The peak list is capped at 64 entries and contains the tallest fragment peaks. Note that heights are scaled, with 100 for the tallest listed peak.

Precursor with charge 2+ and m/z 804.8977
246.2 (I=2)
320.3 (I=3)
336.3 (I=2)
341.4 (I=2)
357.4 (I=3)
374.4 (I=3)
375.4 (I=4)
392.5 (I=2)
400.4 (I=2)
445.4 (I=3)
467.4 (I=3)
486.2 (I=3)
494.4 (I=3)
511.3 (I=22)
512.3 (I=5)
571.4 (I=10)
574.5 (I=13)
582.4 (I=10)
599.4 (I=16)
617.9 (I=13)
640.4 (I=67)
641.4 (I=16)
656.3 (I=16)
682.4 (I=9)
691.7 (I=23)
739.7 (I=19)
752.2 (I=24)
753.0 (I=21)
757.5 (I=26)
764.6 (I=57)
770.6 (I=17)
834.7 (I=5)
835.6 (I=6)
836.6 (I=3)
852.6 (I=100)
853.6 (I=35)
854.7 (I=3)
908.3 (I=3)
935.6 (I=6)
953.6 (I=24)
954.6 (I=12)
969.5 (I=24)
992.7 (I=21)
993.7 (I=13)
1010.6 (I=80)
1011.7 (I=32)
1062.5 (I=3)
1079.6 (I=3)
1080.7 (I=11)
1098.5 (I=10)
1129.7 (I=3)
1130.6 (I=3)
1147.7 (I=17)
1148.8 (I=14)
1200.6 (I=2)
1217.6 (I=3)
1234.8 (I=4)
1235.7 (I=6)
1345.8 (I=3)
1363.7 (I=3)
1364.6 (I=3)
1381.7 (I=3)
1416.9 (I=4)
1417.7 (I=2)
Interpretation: LNFSHGTPDEHKAR (confidence 99%)
Modifications: none; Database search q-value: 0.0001; Order not fixed by the main ion series: L1-N2, P8-D9, A13-R14
Ions assigned: 246.2 [y2], 374.4 [y3], 375.4 [b3], 445.4 [b4-17], 494.4 [y4-17], 511.3 [y4], 512.3 [y4 isotope], 571.4 [a5], 574.5 [y10^2+], 582.4 [b5-17], 599.4 [b5], 617.9 [y11^2+], 640.4 [y5], 641.4 [y5 isotope], 656.3 [b6], 682.4 [b12^2+ or y12-18^2+], 691.7 [y12^2+], 739.7 [y13-18^2+], 757.5 [b7], 835.6 [y7-17], 852.6 [y7], 853.6 [y7 isotope], 935.6 [y8-18], 953.6 [y8], 954.6 [y8 isotope], 969.5 [b9], 992.7 [y9-18], 993.7 [y9-18 isotope], 1010.6 [y9], 1011.7 [y9 isotope], 1098.5 [b10], 1129.7 [y10-18], 1147.7 [y10], 1148.8 [y10 isotope], 1234.8 [y11], 1235.7 [b11], 1345.8 [b12-18], 1381.7 [y12], 1416.9 [b13-18]

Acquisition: The sample was digested using trypsin. MS instrument: LTQ Orbitrap Velos. Fragments were measured at unit resolution, so match them within 0.5 m/z.